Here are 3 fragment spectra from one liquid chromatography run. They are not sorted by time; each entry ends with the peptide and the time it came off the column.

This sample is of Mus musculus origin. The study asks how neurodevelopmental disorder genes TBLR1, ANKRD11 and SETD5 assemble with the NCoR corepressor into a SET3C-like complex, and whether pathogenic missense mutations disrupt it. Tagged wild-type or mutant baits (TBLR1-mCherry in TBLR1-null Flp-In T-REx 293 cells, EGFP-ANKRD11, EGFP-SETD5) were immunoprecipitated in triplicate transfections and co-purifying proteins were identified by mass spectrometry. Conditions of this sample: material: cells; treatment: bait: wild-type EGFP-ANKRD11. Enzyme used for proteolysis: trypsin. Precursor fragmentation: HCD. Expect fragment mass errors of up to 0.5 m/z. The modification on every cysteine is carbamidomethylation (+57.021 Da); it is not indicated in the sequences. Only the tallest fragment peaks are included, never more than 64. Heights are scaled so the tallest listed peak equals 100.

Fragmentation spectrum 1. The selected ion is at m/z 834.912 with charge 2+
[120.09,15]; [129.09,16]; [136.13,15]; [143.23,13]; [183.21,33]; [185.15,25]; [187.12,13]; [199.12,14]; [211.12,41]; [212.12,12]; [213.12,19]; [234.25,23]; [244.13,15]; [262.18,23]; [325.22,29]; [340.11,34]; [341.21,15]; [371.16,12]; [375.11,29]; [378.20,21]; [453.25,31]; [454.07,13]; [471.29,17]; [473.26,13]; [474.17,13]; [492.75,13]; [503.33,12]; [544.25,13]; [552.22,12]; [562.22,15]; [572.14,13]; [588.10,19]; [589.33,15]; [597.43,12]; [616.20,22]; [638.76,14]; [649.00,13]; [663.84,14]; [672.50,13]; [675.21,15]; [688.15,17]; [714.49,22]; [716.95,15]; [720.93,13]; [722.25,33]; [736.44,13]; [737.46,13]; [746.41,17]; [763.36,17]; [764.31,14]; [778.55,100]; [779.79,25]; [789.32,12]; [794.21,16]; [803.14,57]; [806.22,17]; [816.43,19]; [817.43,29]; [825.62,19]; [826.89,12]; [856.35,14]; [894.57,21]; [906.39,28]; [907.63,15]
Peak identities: y_1-H2O = 129.09, Imm-Y = 136.13, a_2 = 183.21, b_2 = 211.12, y_3 = 378.20, b_4 = 453.25, y_4-H2O = 473.26, y_4-NH3 = 474.17, y_5-H2O = 544.25, y_5 = 562.22, b_5 = 616.20, y_6 = 722.25, b_6 = 763.36, y_13++ = 778.55, b_7-H2O = 816.43, y_8 = 906.39
Plausible peptides:
* LPLEYM(ox)AICALCAK - confident
Recorded at 127.3 min

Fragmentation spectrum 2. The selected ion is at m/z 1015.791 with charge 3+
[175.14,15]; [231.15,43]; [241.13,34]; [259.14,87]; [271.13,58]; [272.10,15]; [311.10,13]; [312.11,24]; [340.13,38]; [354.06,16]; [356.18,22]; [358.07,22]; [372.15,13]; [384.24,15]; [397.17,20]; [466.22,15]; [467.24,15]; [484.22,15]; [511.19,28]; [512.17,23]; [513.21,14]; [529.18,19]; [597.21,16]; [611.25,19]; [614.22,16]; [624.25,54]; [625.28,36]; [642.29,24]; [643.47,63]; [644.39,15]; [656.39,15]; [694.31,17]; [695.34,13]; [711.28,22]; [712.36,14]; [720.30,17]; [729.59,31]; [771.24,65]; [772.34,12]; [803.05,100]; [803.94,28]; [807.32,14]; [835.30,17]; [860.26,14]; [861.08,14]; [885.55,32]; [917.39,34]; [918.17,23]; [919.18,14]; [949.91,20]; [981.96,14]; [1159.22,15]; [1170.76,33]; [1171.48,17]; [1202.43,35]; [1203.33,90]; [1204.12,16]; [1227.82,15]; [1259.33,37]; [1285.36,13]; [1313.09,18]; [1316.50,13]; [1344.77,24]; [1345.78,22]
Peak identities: y_1 = 175.14, a_2 = 231.15, b_2-H2O = 241.13, b_2 = 259.14, b_3-H2O = 340.13, b_3 = 358.07, b_4-H2O = 397.17, b_5-H2O = 511.19, b_5 = 529.18, b_6-H2O = 624.25, b_6 = 642.29, y_10++ = 643.47, b_7-H2O = 711.28, y_5 = 720.30, y_13++ = 803.05, y_6 = 835.30, y_14++ = 860.26, y_15++ = 917.39, y_16++ = 981.96, y_19++ = 1159.22, y_20++ = 1202.43, y_21++ = 1259.33, y_10 = 1285.36, y_22++ = 1316.50, y_23++ = 1344.77
Plausible peptides:
* EEVGNISILQENDFGDFGMDDREIM(ox)R - probable
* EEVGNISILQENDFGDFGM(ox)DDREIMR - unlikely
The fragments leave the site open.
Recorded at 124.2 min

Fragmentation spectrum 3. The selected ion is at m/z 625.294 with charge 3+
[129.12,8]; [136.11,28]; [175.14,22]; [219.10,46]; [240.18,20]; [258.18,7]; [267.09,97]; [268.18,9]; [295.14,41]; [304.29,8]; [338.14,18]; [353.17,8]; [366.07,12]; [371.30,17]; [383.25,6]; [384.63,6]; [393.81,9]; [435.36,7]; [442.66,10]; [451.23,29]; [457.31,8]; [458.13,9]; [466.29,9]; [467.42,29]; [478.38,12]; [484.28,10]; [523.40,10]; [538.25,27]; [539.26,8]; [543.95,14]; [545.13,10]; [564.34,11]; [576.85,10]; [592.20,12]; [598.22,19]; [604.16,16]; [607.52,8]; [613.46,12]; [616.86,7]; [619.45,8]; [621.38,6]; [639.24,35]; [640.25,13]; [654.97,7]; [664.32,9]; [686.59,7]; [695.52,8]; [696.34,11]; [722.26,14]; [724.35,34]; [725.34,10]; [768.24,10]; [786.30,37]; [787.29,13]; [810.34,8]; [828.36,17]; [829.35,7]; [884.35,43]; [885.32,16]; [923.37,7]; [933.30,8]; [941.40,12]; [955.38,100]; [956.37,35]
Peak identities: y_1 = 175.14, b_2-H2O = 240.18, b_2 = 258.18, y_2 = 304.29, b_3-H2O = 353.17, b_3 = 371.30, y_6++ = 393.81, y_3 = 451.23, b_4-H2O = 466.29, b_4 = 484.28, y_4 = 538.25, y_4 isotope = 539.26, parent-H2O+++ = 619.45, y_5-H2O = 621.38, y_5 = 639.24, y_5 isotope = 640.25, y_6 = 786.30, y_6 isotope = 787.29, b_8-H2O = 810.34, b_8 = 828.36, b_8 isotope = 829.35, b_9-H2O = 923.37, y_7 = 933.30, b_9 = 941.40
Plausible peptides:
* EKLLGDGDLM(ox)M(ox)TSFER - confident
Recorded at 83.6 min